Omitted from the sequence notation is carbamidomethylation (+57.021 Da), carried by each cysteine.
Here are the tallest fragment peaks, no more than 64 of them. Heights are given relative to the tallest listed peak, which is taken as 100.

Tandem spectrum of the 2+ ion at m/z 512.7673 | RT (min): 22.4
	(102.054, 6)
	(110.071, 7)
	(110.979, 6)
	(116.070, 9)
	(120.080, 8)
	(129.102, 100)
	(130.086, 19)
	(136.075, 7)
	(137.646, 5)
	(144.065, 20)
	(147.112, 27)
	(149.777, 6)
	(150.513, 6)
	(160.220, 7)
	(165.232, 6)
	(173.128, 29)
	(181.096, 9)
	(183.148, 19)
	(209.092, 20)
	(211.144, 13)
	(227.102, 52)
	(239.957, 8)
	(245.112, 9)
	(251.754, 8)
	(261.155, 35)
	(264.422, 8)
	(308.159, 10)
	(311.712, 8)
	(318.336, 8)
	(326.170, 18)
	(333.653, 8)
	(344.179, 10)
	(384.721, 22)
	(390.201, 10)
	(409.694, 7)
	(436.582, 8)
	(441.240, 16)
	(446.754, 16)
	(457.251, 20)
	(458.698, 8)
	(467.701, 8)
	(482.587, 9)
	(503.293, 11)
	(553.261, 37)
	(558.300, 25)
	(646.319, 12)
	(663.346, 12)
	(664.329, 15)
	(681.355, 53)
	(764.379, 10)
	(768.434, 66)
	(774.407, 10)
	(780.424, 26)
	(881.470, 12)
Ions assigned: y1 (147.11); y2 (261.16); y3 (390.20); y4 (553.26); y5 (681.36); y6 (780.42); y7 (881.47); y7++ (441.24); b1 (144.07); b2 (245.11); b3 (344.18); b6 (764.38); y1-H2O (129.10); y1-NH3 (130.09); y5-H2O (663.35); y5-NH3 (664.33); b2-H2O (227.10); b3-H2O (326.17); a1 (116.07); Imm-E (102.05); Imm-Y (136.08)
Sequence: [Acetyl]-TTVKYENK
Estimated confidence: 90%
Elemental formula: C45H73N11O16 | Error: -3.5 ppm | Intensity explained: 54% | Protein: Chromosome partitioning protein ParA (Fjoh_4571, A5FB50) | Precursor neutral mass: 1023.520 Da

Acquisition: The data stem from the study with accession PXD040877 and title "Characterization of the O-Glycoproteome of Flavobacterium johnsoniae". Sample source (organism): Flavobacterium johnsoniae UW101. Conditions of this sample: strain: UW101; extract: SDS-PAGE gel bands, trypsin digest. Enzymatic digestion was performed using trypsin. The instrument was Orbitrap Fusion Lumos.